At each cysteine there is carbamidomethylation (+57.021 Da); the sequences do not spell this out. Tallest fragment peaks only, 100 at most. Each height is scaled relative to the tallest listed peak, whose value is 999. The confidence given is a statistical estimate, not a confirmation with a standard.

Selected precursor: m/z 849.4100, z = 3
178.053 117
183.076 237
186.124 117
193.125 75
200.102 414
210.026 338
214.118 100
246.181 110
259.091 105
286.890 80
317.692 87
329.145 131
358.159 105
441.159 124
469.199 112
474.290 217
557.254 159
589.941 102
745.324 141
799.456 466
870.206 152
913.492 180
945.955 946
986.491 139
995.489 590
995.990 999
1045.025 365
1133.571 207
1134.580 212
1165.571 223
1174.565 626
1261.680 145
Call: AQEEVVGEEEANKGYNPLDVEVK (prob. 0.99)
PTMs: none | Chemical formula: C109H172N28O42 | Theoretical neutral mass: 2545.2184 Da | Matched intensity: 73% | Cleavages seen: 11 of 22 | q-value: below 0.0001 | Taxon: Caenorhabditis elegans | Precursor neutral mass: 2545.208 Da
Matched peaks: 183.076 [b2-NH3]; 186.124 [KG internal]; 200.102 [b2]; 246.181 [y2]; 259.091 [EE internal]; 329.145 [b3]; 358.159 [EEV internal]; 441.159 [b4-NH3]; 474.290 [y4]; 557.254 [b5]; 799.456 [y7]; 913.492 [y8]; 945.955 [y17(2+)]; 986.491 [y18-H2O(2+)]; 995.489 [y18(2+)]; 995.990 [y18(2+) iso1]; 1045.025 [y19(2+)]; 1133.571 [y10]; 1134.580 [y10 iso1]; 1261.680 [y11]

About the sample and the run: The material is from Caenorhabditis elegans. Sample conditions: material: whole worms; extract: tryptic digest of worm lysate. The enzyme used for digestion was trypsin. These spectra were measured on Q Exactive.